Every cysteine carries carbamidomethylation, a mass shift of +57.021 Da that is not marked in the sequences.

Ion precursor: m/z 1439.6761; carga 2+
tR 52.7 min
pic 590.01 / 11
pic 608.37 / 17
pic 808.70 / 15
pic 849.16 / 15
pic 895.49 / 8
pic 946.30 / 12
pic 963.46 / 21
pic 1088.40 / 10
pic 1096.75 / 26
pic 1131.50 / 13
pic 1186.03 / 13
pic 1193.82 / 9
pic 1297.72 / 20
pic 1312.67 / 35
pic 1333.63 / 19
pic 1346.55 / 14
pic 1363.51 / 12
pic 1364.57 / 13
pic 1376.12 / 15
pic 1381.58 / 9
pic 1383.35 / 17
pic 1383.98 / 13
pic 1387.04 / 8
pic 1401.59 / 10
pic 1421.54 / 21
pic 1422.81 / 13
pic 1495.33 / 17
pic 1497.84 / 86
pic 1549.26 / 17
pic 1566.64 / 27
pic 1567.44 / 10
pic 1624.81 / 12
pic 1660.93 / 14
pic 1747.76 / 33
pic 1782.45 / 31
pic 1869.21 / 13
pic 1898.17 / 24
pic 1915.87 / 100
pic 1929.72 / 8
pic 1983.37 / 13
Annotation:
* 608.37 = y5
* 895.49 = y8 +SSL
* 1096.75 = y10 +SN
* 1312.67 = y12 +SE
* 1497.84 = y14 +NA
* 1660.93 = y15 +Y
* 1747.76 = y16 +S
* 1915.87 = y18 +PA
* 1333.63 = y24^2
* 963.46 = b8
* 1131.50 = b10 +PA
* 1381.58 = b12 +SY
* 1566.64 = b14 +NA
* 1782.45 = b16 +SE
* 946.30 = b8-NH3
* 1363.51 = b12-H2O
* 1364.57 = b12-NH3
* 1567.44 = b14 M+1
First choice: VLMFVCVNPASYNASESNSSLQFASR
Confidence in the match: 0.99
Formula: C124H192N34O41S2
Theoretical neutral mass: 2877.3426 Da
Precursor error: -1.7 ppm
Matched intensity: 61%
Bonds covered: 9 of 25
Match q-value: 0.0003
From protein: Kinesin-like protein (Tb10.61.1750, Q388B7)
Precursor neutral mass: 2877.338 Da
Residues whose order the peaks leave open: V1-L2, M3-N8, P9-A10, N13-A14, S15-E16, S17-N18, S19-L21, Q22-R26

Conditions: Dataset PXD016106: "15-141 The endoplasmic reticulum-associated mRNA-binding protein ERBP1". Organism of origin: Trypanosoma brucei. The study characterises the Trypanosoma brucei ER-associated mRNA-binding protein ERBP1. Proteins co-purifying with TAP-tagged ERBP1 from bloodstream-form cells were identified by LC-MS in three independent experiments, with TAP-GFP cell lines as control. Tandem affinity purification of TAP-ERBP1 (IgG sepharose, TEV cleavage, calmodulin column, EGTA elution) from bloodstream-form T. brucei; co-purifying proteins analysed by LC-MS on an LTQ Orbitrap; label-free quantification. Experimental condition: material: bloodstream-form cells, affinity-purified protein complexes; extract: tandem affinity purification eluate. The digest was prepared with trypsin. Fragment spectra were generated by CID and measured on LTQ Orbitrap. MS2 resolution: low (0.5 m/z tolerance).